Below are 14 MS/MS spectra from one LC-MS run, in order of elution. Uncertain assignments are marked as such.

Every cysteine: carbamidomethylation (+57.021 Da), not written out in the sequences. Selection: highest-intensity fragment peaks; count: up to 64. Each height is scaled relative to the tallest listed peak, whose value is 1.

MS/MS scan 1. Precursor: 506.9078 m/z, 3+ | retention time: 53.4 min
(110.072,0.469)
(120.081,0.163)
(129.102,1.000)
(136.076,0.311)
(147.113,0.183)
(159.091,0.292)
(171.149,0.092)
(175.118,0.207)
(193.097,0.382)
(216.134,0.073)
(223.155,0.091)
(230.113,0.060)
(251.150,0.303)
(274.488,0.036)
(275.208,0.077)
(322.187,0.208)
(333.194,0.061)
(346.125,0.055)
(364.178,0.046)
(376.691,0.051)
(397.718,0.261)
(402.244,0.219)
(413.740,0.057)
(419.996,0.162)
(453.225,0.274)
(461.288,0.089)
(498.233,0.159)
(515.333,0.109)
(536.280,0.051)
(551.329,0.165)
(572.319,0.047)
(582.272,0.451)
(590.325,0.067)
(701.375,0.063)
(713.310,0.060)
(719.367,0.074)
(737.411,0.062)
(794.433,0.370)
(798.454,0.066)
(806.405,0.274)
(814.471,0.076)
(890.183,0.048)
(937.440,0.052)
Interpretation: HLAMEMSEEWKK (confidence 99%)
Elemental formula: C66H103N17O20S2
Species: Caenorhabditis elegans
Peak identities: 110.07 [H immonium] | 129.10 [y1-H2O] | 147.11 [y1] | 159.09 [W immonium] | 223.16 [a2] | 251.15 [b2] | 275.21 [y2] | 322.19 [b3] | 346.13 [internal-SEE] | 453.23 [b4] | 461.29 [y3] | 572.32 [y4-H2O] | 582.27 [b5] | 590.33 [y4] | 713.31 [b6] | 719.37 [y5] | 806.41 [y6] | 937.44 [y7]

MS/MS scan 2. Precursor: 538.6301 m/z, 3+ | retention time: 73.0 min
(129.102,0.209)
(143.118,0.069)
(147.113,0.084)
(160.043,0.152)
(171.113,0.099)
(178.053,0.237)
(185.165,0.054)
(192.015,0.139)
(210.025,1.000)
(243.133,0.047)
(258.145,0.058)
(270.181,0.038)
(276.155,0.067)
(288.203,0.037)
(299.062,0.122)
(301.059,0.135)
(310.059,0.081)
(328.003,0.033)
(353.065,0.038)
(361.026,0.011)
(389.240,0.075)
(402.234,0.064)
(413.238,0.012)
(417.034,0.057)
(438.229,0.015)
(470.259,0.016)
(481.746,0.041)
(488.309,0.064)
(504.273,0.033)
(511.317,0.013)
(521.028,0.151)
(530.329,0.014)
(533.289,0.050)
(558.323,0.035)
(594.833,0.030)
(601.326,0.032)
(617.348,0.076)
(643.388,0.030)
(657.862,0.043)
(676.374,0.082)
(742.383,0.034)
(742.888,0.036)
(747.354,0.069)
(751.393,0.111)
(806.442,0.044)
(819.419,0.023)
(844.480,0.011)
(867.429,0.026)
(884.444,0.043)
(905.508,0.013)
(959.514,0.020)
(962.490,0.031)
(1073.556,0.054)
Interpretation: LGELKNDNLEVIEK (confidence 99%)
Elemental formula: C70H120N18O25
Species: Caenorhabditis elegans
Peak identities: 129.10 [y1-H2O] | 143.12 [a2] | 147.11 [y1] | 171.11 [b2] | 258.15 [y2-H2O] | 276.16 [y2] | 389.24 [y3] | 413.24 [b4] | 488.31 [y4] | 601.33 [y10²⁺] | 617.35 [y5] | 657.86 [y11²⁺] | 742.38 [y13-NH3²⁺] | 742.89 [y13-NH3²⁺ 13C] | 844.48 [y7] | 867.43 [b8-NH3] | 884.44 [b8] | 959.51 [y8] | 1073.56 [y9]

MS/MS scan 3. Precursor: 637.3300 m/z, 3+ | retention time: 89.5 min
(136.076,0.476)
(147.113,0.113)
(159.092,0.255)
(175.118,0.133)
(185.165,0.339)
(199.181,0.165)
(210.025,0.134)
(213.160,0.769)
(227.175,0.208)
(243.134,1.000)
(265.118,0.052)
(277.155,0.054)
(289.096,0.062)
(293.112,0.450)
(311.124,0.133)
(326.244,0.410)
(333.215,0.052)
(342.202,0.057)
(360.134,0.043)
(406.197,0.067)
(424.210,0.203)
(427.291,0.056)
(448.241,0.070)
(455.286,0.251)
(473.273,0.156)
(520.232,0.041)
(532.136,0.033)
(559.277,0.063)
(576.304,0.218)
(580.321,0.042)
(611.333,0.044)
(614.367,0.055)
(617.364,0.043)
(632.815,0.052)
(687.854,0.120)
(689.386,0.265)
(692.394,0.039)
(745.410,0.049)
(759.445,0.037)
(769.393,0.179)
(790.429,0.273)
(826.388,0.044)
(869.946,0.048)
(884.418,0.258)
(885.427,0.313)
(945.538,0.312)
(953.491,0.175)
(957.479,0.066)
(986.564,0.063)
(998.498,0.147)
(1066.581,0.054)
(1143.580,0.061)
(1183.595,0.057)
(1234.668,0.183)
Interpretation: GNGDFGKPAIYTLQDVSK (confidence 99%)
Elemental formula: C85H132N22O28
Species: Caenorhabditis elegans
Peak identities: 136.08 [Y immonium] | 147.11 [y1] | 333.22 [y3] | 448.24 [y4] | 559.28 [y5-NH3] | 576.30 [y5] | 689.39 [y6] | 790.43 [y7] | 826.39 [b9-H2O] | 869.95 [y16²⁺] | 953.49 [y8] | 957.48 [b10] | 1066.58 [y9] | 1234.67 [y11]

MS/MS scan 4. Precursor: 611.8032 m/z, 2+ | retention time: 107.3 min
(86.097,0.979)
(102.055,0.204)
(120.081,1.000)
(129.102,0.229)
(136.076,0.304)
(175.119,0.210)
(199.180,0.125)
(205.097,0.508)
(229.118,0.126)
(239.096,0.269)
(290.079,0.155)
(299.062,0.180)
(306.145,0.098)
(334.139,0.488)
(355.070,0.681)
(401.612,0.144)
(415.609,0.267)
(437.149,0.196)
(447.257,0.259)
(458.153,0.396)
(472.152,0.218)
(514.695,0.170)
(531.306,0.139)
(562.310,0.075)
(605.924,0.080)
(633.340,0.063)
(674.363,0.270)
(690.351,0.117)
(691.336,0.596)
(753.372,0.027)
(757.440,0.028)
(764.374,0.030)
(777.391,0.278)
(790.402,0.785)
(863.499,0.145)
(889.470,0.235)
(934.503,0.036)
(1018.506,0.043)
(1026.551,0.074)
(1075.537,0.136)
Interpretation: FGEVVCAWVR (confidence 99%)
Elemental formula: C56H83N15O14S
Species: Caenorhabditis elegans
Peak identities: 102.06 [E immonium] | 120.08 [F immonium] | 175.12 [y1] | 205.10 [b2] | 229.12 [internal-EV] | 306.15 [a3] | 334.14 [b3] | 531.31 [y4] | 691.34 [y5] | 790.40 [y6] | 889.47 [y7] | 1018.51 [y8] | 1075.54 [y9]

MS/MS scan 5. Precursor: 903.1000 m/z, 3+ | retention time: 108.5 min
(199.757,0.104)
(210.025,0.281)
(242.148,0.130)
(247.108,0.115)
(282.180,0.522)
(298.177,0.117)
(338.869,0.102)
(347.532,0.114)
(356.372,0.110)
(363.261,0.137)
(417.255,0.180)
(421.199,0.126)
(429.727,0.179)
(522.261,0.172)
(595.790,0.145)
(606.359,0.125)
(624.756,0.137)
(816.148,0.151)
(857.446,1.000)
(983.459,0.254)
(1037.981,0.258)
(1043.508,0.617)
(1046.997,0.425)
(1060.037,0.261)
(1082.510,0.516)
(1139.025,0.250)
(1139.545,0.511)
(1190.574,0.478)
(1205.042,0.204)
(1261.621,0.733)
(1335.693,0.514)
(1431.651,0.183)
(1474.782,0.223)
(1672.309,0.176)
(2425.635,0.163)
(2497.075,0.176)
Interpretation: VSIMNAQCQSDLVAFGEPVEDKNR (confidence 90%)
Elemental formula: C113H183N33O40S2
Species: Caenorhabditis elegans
Peak identities: 282.18 [b3-H2O] | 417.26 [y3] | 522.26 [y9²⁺] | 595.79 [y10²⁺] | 857.45 [y7] | 1037.98 [y18-NH3²⁺] | 1043.51 [y9] | 1139.03 [y20²⁺] | 1190.57 [y10] | 1261.62 [y11]

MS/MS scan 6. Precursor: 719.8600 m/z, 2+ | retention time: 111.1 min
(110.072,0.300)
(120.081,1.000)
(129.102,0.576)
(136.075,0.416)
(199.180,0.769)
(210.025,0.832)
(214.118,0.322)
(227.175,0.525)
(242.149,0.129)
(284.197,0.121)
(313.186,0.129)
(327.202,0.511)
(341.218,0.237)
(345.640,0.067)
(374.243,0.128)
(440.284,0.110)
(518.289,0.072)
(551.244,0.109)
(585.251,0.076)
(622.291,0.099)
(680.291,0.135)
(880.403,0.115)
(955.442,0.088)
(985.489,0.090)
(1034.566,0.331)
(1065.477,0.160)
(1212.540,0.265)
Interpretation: LLFANSIEGDMTK (confidence 90%)
Elemental formula: C63H103N15O21S
Species: Caenorhabditis elegans
Peak identities: 120.08 [F immonium] | 129.10 [y1-H2O] | 199.18 [a2] | 227.18 [b2] | 374.24 [b3] | 551.24 [y5] | 680.29 [y6] | 880.40 [y8] | 1065.48 [y10] | 1212.54 [y11]

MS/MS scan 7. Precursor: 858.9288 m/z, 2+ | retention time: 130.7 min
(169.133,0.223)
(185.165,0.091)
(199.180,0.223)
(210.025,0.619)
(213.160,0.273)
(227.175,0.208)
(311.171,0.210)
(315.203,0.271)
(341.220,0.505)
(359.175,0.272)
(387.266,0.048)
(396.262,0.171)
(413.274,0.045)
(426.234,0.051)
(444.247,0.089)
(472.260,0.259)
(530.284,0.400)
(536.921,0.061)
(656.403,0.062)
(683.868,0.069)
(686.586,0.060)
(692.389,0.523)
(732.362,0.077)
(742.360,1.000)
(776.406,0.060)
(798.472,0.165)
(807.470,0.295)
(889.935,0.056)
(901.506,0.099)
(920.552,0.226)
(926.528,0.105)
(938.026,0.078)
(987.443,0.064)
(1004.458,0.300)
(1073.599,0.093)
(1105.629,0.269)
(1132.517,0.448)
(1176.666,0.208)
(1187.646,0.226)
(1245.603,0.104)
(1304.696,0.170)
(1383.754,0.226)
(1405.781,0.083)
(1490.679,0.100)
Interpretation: LINMLQFDPDHAFR (confidence 99%)
Elemental formula: C78H117N21O21S
Species: Caenorhabditis elegans
Peak identities: 199.18 [a2] | 227.18 [b2] | 341.22 [b3] | 359.18 [internal-INM] | 472.26 [b4] | 530.28 [y4] | 742.36 [y6] | 1004.46 [y8] | 1132.52 [y9] | 1245.60 [y10] | 1490.68 [y12]

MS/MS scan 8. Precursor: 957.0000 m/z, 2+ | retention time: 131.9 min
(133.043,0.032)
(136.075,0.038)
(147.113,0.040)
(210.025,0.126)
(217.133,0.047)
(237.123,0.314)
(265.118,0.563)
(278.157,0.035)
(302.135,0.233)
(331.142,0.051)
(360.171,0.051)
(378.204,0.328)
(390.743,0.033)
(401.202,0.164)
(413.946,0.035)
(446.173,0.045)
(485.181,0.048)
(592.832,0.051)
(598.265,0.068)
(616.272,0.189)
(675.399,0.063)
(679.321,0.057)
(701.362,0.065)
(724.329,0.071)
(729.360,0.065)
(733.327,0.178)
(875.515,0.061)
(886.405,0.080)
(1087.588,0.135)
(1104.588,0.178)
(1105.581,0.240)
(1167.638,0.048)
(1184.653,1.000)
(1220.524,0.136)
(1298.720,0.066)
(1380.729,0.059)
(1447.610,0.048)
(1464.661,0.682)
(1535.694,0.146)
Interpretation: LGCGLDLPPDSILVQSTK (confidence 90%)
Elemental formula: C83H141N21O28S
Species: Caenorhabditis elegans
Peak identities: 133.04 [C(cam) immonium] | 147.11 [y1] | 331.14 [b3] | 592.83 [y11²⁺] | 598.27 [b6-H2O] | 616.27 [b6] | 675.40 [y6] | 701.36 [a7] | 729.36 [b7] | 875.52 [y8] | 1087.59 [y10] | 1167.64 [y11-NH3] | 1184.65 [y11]

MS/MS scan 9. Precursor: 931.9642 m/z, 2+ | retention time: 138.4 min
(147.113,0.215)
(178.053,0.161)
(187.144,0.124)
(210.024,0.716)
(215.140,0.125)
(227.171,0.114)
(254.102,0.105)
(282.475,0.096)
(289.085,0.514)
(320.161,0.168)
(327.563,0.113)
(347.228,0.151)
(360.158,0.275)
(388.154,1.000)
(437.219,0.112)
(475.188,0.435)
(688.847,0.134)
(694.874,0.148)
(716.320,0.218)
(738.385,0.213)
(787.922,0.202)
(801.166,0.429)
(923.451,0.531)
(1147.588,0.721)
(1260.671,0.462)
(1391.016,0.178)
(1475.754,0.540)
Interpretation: (ac)-MDVSQLTDAELRDSLK (confidence 90%)
Elemental formula: C77H131N21O30S
Species: Caenorhabditis elegans
Peak identities: 147.11 [y1] | 187.14 [internal-LT-CO] | 215.14 [internal-LT] | 289.09 [b2] | 347.23 [y3] | 360.16 [a3] | 388.15 [b3] | 475.19 [b4] | 694.87 [y12²⁺] | 716.32 [b6] | 738.39 [y13²⁺] | 787.92 [y14²⁺] | 923.45 [prec-NH3²⁺] | 1147.59 [y10] | 1260.67 [y11] | 1475.75 [y13]

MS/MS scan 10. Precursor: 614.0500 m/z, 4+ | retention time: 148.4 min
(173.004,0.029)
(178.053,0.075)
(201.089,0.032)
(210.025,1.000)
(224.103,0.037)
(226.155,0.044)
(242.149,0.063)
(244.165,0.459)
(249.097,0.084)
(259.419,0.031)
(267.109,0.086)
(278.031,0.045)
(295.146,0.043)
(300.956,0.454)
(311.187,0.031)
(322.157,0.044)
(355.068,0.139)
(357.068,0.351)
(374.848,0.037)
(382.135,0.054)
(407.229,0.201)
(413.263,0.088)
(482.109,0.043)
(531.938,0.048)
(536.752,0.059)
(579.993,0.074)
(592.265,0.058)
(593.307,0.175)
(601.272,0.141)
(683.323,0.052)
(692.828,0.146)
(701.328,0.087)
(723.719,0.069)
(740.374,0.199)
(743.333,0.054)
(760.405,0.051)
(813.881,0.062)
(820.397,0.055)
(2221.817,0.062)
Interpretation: EHDLFFFHQLSPGSAFWYPK (confidence 90%)
Elemental formula: C121H157N27O29
Species: Caenorhabditis elegans
Peak identities: 226.16 [y2-H2O] | 244.17 [y2] | 249.10 [b2-H2O] | 267.11 [b2] | 382.14 [b3] | 407.23 [y3] | 592.27 [b9-H2O²⁺] | 593.31 [y4] | 601.27 [b9²⁺] | 701.33 [b11²⁺] | 740.37 [y5]

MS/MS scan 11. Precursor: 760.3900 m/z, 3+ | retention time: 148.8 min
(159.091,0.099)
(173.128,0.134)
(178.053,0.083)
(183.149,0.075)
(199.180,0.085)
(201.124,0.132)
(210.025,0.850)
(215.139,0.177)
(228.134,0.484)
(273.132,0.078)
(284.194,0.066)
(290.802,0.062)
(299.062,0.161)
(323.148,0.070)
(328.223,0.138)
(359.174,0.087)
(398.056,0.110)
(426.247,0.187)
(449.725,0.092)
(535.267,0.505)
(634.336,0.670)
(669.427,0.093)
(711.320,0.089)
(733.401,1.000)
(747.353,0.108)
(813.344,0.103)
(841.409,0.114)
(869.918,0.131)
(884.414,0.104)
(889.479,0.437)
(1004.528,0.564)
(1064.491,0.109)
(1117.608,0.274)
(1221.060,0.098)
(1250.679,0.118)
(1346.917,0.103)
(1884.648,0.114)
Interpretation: INMPQYSQTVLDGVVVSCLR (confidence 90%)
Elemental formula: C98H163N27O31S2
Species: Caenorhabditis elegans
Peak identities: 173.13 [internal-TV-CO] | 201.12 [internal-TV] | 228.13 [b2] | 359.17 [b3] | 535.27 [y4] | 634.34 [y5] | 733.40 [y6] | 747.35 [b6] | 1004.53 [y9] | 1117.61 [y10]

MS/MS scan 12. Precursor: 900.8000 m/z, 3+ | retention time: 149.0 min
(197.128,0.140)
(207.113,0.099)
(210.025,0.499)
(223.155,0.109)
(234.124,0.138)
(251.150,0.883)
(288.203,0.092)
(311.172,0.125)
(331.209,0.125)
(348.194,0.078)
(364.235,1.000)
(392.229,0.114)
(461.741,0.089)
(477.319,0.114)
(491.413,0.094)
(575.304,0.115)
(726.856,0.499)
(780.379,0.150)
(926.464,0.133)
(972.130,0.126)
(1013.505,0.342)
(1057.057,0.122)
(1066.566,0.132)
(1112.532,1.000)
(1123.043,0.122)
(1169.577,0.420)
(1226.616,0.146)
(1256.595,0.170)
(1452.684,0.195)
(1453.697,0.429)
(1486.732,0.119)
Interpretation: LHILPLDIDCDESISKLYAEVEK (confidence 60%)
Peak identities: 223.16 [a2] | 251.15 [b2] | 348.19 [internal-LYA] | 364.24 [b3] | 477.32 [b4] | 575.30 [y5] | 1066.57 [y9] | 1112.53 [y19²⁺]

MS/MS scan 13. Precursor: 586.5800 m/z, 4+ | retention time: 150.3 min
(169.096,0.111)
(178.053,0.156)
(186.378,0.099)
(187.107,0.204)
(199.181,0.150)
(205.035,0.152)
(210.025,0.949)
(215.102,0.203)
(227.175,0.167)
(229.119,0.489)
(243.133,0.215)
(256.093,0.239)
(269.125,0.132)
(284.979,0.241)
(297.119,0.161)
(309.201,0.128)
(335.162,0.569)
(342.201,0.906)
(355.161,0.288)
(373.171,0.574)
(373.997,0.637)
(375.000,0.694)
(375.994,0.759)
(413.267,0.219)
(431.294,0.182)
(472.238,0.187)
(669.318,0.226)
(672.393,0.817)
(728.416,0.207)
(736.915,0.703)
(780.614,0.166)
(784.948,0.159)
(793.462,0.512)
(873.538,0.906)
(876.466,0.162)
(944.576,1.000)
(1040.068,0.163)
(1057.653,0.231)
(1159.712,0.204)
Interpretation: VDSAVQSALEGQTLASLLEGVKK (confidence 90%)
Elemental formula: C101H175N27O36
Species: Caenorhabditis elegans
Peak identities: 187.11 [a2] | 199.18 [internal-LL-CO] | 215.10 [b2] | 227.18 [internal-LL] | 243.13 [internal-LE] | 355.16 [b4-H2O] | 373.17 [b4] | 431.29 [y4] | 472.24 [b5] | 669.32 [b7-H2O] | 672.39 [y13²⁺] | 736.92 [y14²⁺] | 784.95 [y15-NH3²⁺] | 793.46 [y15²⁺] | 873.54 [y8] | 944.58 [y9] | 1057.65 [y10]

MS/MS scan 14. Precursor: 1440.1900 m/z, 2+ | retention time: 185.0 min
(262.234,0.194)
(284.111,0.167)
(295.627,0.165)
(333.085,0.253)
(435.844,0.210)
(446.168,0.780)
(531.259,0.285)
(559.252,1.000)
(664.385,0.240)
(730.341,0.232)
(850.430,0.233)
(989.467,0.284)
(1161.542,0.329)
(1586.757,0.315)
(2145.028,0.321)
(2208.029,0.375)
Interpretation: GDCLIIPDM(ox)YVNSGGVTVSYFEWLK (confidence 60%)
Peak identities: 333.09 [b3] | 446.17 [b4] | 531.26 [a5] | 559.25 [b5] | 989.47 [y17-H2O²⁺] | 2208.03 [y19]

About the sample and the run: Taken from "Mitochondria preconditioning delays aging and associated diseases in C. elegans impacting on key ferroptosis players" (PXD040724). The specimen is from Caenorhabditis elegans. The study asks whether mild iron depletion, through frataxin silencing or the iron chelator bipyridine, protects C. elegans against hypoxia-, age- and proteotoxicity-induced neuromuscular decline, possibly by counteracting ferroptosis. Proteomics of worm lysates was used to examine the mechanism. The peptides result from digestion with trypsin. Recorded on Q Exactive.